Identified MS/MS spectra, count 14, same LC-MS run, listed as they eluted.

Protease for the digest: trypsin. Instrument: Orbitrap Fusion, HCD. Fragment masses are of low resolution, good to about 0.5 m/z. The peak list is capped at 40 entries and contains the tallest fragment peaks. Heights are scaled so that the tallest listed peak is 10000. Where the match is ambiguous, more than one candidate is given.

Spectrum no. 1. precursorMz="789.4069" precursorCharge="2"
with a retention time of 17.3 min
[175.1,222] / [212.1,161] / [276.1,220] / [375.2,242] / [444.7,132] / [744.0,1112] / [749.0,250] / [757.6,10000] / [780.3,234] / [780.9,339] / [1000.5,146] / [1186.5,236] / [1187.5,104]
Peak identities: 175.1 [y1+ +R], 276.1 [b2+ +M[Oxidation]Q], 375.2 [b3+ +V], 1000.5 [y9-NH3+], 1186.5 [y11-NH3+], 780.3 [prec-H2O++], 1187.5 [y11-NH3+ 13C]
Peptide matches:
- M[Oxidation]QVSVETTQGLGRR | highly likely
Modifications: oxidation on M1 | Precursor error: +0.1 ppm | Intensity explained: 10% | Bonds covered: 3 of 13 | Precursor neutral mass: 1576.799 Da

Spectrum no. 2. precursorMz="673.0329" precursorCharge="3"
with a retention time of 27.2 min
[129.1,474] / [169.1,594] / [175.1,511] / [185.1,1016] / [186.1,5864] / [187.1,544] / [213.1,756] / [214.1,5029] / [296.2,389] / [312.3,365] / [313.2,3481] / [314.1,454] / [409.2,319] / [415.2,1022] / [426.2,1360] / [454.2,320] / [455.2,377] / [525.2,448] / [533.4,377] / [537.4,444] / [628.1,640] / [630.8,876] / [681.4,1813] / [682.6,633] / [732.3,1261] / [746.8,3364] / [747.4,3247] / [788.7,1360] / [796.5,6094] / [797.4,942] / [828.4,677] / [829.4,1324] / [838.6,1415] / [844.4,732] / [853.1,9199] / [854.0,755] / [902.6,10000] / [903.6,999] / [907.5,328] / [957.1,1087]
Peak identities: 533.4 [y4+], 630.8 [y11++], 681.4 [y12++ +T], 746.8 [y13++ +M], 796.5 [y14++ +V], 853.1 [y15++ +L], 902.6 [y16++ +V], 214.1 [b2+ +NV], 313.2 [b3+ +V], 426.2 [b4+ +L], 525.2 [b5+ +V], 129.1 [y1-H2O+], 296.2 [b3-NH3+], 409.2 [b4-NH3+], 186.1 [a2+], 415.2 [y3-NH3+ or y11-H2O+++]
Peptide matches:
- NVVLVMTTNAGVRETERK | highly likely
Modifications: none | Precursor error: -0.9 ppm | Intensity explained: 71% | Bonds covered: 7 of 17 | Precursor neutral mass: 2016.077 Da

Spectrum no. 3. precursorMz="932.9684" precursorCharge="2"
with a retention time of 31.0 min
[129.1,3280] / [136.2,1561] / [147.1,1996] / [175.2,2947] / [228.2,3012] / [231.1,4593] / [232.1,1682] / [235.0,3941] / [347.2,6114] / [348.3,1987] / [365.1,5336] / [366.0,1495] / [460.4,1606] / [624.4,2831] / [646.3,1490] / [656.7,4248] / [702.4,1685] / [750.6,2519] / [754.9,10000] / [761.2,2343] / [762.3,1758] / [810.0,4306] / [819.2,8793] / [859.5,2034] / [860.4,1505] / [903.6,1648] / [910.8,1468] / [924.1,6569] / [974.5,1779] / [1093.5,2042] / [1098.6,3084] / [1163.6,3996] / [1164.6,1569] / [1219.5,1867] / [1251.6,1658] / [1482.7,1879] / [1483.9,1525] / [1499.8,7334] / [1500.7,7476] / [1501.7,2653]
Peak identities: 175.2 [y1+ +R], 646.3 [y6+], 903.6 [y8+ +QE], 1163.6 [y10+ +PY], 347.2 [b4+], 702.4 [b7+ +AQR], 1219.5 [b11+], 924.1 [prec-H2O++], 136.2 [immonium Y], 1164.6 [y10+ 13C]
Peptide matches:
- SATSAQRPYQEVGAMIR | highly likely
Modifications: none | Precursor error: -2.1 ppm | Intensity explained: 23% | Bonds covered: 5 of 16 | Precursor neutral mass: 1863.922 Da

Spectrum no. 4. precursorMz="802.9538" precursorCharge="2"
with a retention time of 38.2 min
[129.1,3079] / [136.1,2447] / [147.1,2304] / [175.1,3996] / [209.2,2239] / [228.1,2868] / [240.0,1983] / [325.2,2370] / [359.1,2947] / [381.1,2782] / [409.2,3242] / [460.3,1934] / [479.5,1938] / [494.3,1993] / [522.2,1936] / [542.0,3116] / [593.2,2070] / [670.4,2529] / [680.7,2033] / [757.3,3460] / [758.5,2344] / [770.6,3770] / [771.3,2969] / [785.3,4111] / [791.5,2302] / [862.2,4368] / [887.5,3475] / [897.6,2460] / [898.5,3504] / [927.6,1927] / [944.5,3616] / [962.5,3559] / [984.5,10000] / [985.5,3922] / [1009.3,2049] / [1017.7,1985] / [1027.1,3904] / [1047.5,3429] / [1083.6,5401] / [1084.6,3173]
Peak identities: 147.1 [y1+ +K], 460.3 [y4+ +GQK], 670.4 [y6+ +PL], 757.3 [y7+ +S], 927.6 [y9+ +GI], 984.5 [y10+ +G], 1083.6 [y11+ +V], 409.2 [b4+], 522.2 [b5+ +L], 228.1 [b3-H2O+], 381.1 [a4+], 494.3 [a5+], 593.2 [a6+], 136.1 [immonium Y], 985.5 [y10+ 13C], 1084.6 [y11+ 13C]
Peptide matches:
- STGYLVGGISPLGQKK | almost certain
Modifications: none | Precursor error: -0.2 ppm | Intensity explained: 42% | Bonds covered: 8 of 15 | Precursor neutral mass: 1603.893 Da

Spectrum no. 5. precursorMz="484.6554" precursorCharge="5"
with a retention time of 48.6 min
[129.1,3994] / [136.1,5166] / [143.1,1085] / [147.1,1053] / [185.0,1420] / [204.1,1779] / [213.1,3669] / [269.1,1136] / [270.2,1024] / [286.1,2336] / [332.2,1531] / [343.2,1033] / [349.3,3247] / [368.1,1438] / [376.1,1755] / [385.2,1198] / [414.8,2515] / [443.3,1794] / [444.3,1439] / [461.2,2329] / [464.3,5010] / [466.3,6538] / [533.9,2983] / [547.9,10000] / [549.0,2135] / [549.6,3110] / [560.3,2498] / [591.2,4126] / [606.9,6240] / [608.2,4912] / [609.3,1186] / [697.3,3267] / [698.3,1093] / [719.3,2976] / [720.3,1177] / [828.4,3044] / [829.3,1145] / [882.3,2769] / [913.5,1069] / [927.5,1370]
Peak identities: 147.1 [y1+ +K], 204.1 [y2+ +G], 332.2 [y3+ +K], 461.2 [y4+ +E], 560.3 [y5+ +V], 697.3 [y6+ +H], 349.3 [y6++], 828.4 [y7+ +M], 414.8 [y7++], 927.5 [y8+ +V], 464.3 [y8++], 549.6 [y10++ +GL], 606.9 [y11++ +D], 343.2 [b3+ +RDA], 591.2 [b5+ +TF], 719.3 [b6+ +K], 466.3 [b8++ +PD], 547.9 [b9++ +Y], 913.5 [b8-H2O+], 129.1 [a1+], 136.1 [immonium Y], 698.3 [y6+ 13C], 720.3 [b6+ 13C], 829.3 [y7+ 13C]
Peptide matches:
- RDATFKPDYLDGLVMHVEKGK | almost certain
Modifications: none | Precursor error: +1.7 ppm | Intensity explained: 70% | Bonds covered: 15 of 20 | Precursor neutral mass: 2418.241 Da

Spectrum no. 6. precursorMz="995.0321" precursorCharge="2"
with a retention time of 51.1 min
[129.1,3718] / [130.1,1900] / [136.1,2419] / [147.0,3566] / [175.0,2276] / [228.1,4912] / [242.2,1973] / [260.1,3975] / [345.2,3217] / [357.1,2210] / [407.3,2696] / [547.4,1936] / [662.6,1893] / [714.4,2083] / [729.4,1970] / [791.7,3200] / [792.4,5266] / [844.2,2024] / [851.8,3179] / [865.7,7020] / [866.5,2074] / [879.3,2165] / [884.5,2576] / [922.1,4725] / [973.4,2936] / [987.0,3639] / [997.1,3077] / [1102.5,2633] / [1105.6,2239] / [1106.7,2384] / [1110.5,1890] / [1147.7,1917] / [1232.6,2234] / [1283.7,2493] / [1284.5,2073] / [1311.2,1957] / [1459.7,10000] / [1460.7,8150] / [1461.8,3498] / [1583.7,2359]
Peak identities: 147.0 [y1+ +K], 260.1 [y2+ +I], 407.3 [y3+ +F], 879.3 [y7+], 1105.6 [y9+ +PE], 228.1 [b2+ +KV], 357.1 [b3+ +E], 884.5 [b7+], 1110.5 [b9+ +PE], 792.4 [b13++], 865.7 [b14++ +F], 129.1 [y1-H2O+], 242.2 [y2-H2O+], 922.1 [b15++ or y15-H2O++]
Peptide matches:
- KVEERELPELTEEFIK | almost certain
Modifications: none | Precursor error: +1.5 ppm | Intensity explained: 39% | Bonds covered: 7 of 15 | Precursor neutral mass: 1988.050 Da

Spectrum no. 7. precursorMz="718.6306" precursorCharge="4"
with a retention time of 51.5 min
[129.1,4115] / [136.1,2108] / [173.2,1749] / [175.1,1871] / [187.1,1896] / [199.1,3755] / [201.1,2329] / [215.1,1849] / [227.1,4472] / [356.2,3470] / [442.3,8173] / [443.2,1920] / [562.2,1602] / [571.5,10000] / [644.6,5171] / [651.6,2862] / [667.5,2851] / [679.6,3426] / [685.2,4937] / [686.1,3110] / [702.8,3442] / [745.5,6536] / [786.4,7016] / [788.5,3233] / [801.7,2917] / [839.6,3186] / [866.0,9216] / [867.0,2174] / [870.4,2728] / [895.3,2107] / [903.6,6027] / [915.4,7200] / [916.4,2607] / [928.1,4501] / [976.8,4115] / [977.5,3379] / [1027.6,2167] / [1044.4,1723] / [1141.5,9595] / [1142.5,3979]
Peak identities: 175.1 [y1+ +R], 173.2 [y3++ +GI], 442.3 [y4+ +P], 786.4 [y8+], 915.4 [y9+ +E], 1044.4 [y10+ +E], 1141.5 [y11+ +P], 571.5 [y11++], 667.5 [b11++], 745.5 [b13++ +VG], 866.0 [b15++ +LQ], 1027.6 [y10-NH3+], 562.2 [b4-H2O+], 895.3 [a7+], 801.7 [b14++ or y23-H2O+++], 443.2 [y4+ 13C], 916.4 [y9+ 13C], 1142.5 [y11+ 13C]
Peptide matches:
- FM[Oxidation]REQSKPVTIVGLQPEEGSSIPGIR | highly likely
Modifications: oxidation on M2 | Precursor error: -1.0 ppm | Intensity explained: 52% | Bonds covered: 9 of 25 | Precursor neutral mass: 2870.493 Da

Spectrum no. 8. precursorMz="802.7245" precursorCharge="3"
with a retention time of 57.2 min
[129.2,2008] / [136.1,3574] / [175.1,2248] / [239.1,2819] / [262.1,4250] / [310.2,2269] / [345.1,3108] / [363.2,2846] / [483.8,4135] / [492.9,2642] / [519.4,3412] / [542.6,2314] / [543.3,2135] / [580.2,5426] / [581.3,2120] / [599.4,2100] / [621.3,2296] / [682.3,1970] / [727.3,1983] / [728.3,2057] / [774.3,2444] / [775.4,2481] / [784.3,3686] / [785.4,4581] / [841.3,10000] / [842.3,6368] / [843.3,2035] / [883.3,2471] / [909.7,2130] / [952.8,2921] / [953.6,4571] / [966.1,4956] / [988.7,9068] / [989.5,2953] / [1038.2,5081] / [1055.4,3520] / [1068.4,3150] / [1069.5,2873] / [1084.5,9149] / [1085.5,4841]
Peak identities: 175.1 [y1+ +R], 682.3 [y5+], 1084.5 [y9+], 599.4 [y10++ +L], 966.1 [y17++], 262.1 [b2+ +M[Oxidation]N], 363.2 [b3+ +T], 345.1 [b3-H2O+], 136.1 [immonium Y], 1085.5 [y9+ 13C]
Peptide matches:
- M[Oxidation]NTISSLETTDLPAAYHIEQR | highly likely
Modifications: oxidation on M1 | Precursor error: -0.7 ppm | Intensity explained: 27% | Bonds covered: 7 of 20 | Precursor neutral mass: 2405.152 Da

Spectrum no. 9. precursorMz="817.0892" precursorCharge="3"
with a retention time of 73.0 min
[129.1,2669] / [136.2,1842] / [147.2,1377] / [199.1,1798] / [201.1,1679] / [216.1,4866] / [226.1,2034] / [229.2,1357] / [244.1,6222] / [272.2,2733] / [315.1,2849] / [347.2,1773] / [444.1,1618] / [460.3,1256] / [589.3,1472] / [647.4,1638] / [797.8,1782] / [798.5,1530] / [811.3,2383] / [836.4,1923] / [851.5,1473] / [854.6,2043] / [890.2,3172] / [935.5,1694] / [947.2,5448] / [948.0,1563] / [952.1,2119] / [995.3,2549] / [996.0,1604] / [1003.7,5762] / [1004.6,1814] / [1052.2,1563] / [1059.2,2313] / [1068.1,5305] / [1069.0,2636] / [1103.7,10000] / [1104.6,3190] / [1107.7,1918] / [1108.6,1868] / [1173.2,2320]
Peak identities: 147.2 [y1+ +K], 347.2 [y3+ +SL], 460.3 [y4+ +L], 589.3 [y5+ +E], 851.5 [y7+ +FD], 647.4 [y11++], 797.8 [y13++ +WD], 854.6 [y14++ +L], 890.2 [y15++ +A], 947.2 [y16++ +N], 1003.7 [y17++ +L], 1068.1 [y18++ +E], 1103.7 [y19++ +A], 244.1 [b2+ +NE], 315.1 [b3+ +A], 444.1 [b4+ +E], 1052.2 [b18++], 129.1 [y1-H2O+], 1059.2 [y18-H2O++], 226.1 [b2-H2O+], 216.1 [a2+], 811.3 [prec-H2O+++]
Peptide matches:
- NEAELNALWDSKVKFDELSLK | almost certain
Modifications: none | Precursor error: -3.2 ppm | Intensity explained: 66% | Bonds covered: 13 of 20 | Precursor neutral mass: 2448.246 Da

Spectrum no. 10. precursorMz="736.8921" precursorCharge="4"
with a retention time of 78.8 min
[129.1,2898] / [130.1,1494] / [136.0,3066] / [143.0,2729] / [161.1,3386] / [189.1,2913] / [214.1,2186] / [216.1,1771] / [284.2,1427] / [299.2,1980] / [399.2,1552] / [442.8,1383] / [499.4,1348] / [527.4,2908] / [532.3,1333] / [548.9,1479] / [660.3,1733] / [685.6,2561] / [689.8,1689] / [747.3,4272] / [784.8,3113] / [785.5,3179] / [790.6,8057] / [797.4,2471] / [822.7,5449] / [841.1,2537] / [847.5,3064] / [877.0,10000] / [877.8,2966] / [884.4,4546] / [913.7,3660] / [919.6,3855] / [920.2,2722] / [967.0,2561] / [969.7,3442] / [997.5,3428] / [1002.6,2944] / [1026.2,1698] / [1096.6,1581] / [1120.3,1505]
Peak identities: 532.3 [y4+], 660.3 [y5+ +Q], 797.4 [y6+ +H], 399.2 [y6++], 884.4 [y7+ +S], 442.8 [y7++], 997.5 [y8+ +I], 499.4 [y8++], 1096.6 [y9+ +V], 548.9 [y9++], 790.6 [y14++], 527.4 [y14+++], 841.1 [y15++ +T], 969.7 [y17++ +KE], 1026.2 [y18++ +L], 1120.3 [y20++ +ST], 747.3 [y20+++], 784.8 [y21+++ +L], 822.7 [y22+++ +L], 877.0 [y23+++ +Y], 919.6 [y24+++ +Q], 189.1 [b2+ +TS], 299.2 [b3-H2O+], 161.1 [a2+], 136.0 [immonium Y]
Peptide matches:
- TSQYLLSTLKETPADAEVISHQLMLR | almost certain
Modifications: none | Precursor error: +0.6 ppm | Intensity explained: 68% | Bonds covered: 15 of 25 | Precursor neutral mass: 2943.539 Da

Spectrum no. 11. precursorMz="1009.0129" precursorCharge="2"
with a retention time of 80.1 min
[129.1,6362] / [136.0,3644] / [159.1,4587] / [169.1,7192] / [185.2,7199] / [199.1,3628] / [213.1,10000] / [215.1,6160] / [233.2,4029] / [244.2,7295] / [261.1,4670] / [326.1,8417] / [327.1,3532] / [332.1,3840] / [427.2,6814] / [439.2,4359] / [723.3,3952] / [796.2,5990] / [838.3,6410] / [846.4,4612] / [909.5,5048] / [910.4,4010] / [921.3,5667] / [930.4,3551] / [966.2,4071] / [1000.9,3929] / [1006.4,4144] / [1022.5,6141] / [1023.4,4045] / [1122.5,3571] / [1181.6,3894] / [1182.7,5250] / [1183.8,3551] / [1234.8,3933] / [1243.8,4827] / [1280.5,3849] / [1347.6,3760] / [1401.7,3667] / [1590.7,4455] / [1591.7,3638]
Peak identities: 244.2 [y2+ +PK], 909.5 [y7+], 1006.4 [y8+ +P], 1590.7 [y14+], 846.4 [y15++ +T], 213.1 [b2+ +LV], 326.1 [b3+ +I], 427.2 [b4+ +T], 129.1 [y1-H2O+], 185.2 [a2+], 1000.9 [prec-NH3++], 136.0 [immonium Y], 1591.7 [y14+ 13C]
Peptide matches:
- LVITPVDGSEPYEEMIPK | highly likely
Modifications: none | Precursor error: -0.6 ppm | Intensity explained: 38% | Bonds covered: 6 of 17 | Precursor neutral mass: 2016.011 Da

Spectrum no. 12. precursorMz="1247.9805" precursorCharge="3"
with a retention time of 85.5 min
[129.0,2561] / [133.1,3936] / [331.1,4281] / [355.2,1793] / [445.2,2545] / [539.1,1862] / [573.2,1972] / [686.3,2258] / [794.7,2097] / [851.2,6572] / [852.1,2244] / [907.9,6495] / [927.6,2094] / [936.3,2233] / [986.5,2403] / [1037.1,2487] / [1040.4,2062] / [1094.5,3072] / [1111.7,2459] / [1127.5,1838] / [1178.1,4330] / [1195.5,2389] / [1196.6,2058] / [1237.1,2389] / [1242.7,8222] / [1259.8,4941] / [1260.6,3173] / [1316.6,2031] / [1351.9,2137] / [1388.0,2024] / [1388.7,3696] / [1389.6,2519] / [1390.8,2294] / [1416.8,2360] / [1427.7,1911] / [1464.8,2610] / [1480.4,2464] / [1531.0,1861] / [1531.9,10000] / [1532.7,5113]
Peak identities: 331.1 [y3+ +PSK], 445.2 [y4+ +N], 573.2 [y5+ +Q], 686.3 [y6+ +I], 927.6 [y8+ +LQ], 1040.4 [y9+ +L], 1111.7 [y10+ +A], 1178.1 [y22++], 1388.7 [b12+], 794.7 [b14++ +AK], 851.2 [b15++ +L], 907.9 [b16++ +I], 1037.1 [b19++ +GSD], 1094.5 [b20++ +D], 1259.8 [b23++ +QSD], 1316.6 [b24++ +I], 1351.9 [b25++ +A], 1464.8 [b27++ +LL], 129.0 [y1-H2O+], 936.3 [b17++ or y17++], 1389.6 [b12+ 13C]
Peptide matches:
- ISIQLNDGREFDAKLIGSDDQSDIALLQIQNPSK | highly likely
Modifications: none | Precursor error: -0.6 ppm | Intensity explained: 52% | Bonds covered: 15 of 33 | Precursor neutral mass: 3740.920 Da

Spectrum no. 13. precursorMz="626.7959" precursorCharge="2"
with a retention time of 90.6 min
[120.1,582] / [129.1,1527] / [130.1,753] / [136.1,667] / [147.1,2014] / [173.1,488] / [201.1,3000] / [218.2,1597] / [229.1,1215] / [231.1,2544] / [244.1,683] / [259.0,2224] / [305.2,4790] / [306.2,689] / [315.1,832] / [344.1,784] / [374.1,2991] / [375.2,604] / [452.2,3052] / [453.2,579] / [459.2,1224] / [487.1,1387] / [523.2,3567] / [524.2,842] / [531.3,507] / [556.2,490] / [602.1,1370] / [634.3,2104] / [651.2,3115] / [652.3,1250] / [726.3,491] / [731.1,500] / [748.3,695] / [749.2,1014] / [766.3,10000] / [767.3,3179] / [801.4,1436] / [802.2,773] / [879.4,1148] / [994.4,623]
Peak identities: 147.1 [y1+ +K], 218.2 [y2+ +A], 305.2 [y3+ +S], 452.2 [y4+ +F], 523.2 [y5+ +A], 651.2 [y6+ +Q], 766.3 [y7+ +D], 879.4 [y8+ +L], 994.4 [y9+ +D], 259.0 [b2+ +[Gln->pyro-Glu]-QF], 374.1 [b3+ +D], 487.1 [b4+ +L], 602.1 [b5+ +D], 801.4 [b7+ +QA], 129.1 [y1-H2O+], 201.1 [y2-NH3+], 634.3 [y6-NH3+], 748.3 [y7-H2O+], 749.2 [y7-NH3+], 231.1 [a2+], 459.2 [a4+], 120.1 [immonium F], 375.2 [b3+ 13C], 453.2 [y4+ 13C], 524.2 [y5+ 13C], 652.3 [y6+ 13C], 767.3 [y7+ 13C], 802.2 [b7+ 13C]
Peptide matches:
- [Gln->pyro-Glu]-QFDLDQAFSAK | almost certain
Modifications: cyclisation to pyroglutamate on the N-terminus | Precursor error: +0.1 ppm | Intensity explained: 88% | Bonds covered: 9 of 10 | Precursor neutral mass: 1251.577 Da

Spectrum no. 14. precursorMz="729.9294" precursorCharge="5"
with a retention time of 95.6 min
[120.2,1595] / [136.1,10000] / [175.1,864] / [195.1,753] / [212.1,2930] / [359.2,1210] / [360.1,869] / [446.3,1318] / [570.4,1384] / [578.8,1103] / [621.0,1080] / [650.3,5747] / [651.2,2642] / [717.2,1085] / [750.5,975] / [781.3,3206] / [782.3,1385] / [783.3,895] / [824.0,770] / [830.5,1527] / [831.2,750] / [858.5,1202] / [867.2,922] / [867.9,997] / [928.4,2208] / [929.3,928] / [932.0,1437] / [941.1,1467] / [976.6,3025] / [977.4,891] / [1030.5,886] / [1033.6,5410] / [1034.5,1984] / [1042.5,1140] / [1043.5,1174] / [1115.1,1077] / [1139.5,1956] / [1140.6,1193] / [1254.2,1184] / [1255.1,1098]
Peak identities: 175.1 [y1+ +R], 359.2 [y3+ +AL], 446.3 [y4+ +S], 650.3 [y6+ +GF], 781.3 [y7+ +M], 928.4 [y8+ +F], 1042.5 [y9+ +N], 1139.5 [y10+ +P], 570.4 [y10++], 195.1 [b2+ +GH], 750.5 [b13++], 824.0 [b14++ +F], 867.2 [b15++ +S], 578.8 [b15+++], 941.1 [b16++ +F], 976.6 [b17++ +A], 1033.6 [b18++ +N], 1115.1 [b19++ +Y], 1254.2 [b21++ +YD], 858.5 [b15-H2O++], 932.0 [b16-H2O++], 120.2 [immonium F], 136.1 [immonium Y], 651.2 [y6+ 13C], 782.3 [y7+ 13C], 929.3 [y8+ 13C], 1140.6 [y10+ 13C]
Peptide matches:
- GHANHGWLDSWHTFSFANYYDPNFMGFSALR | almost certain
Modifications: none | Precursor error: -0.1 ppm | Intensity explained: 78% | Bonds covered: 16 of 30 | Precursor neutral mass: 3644.611 Da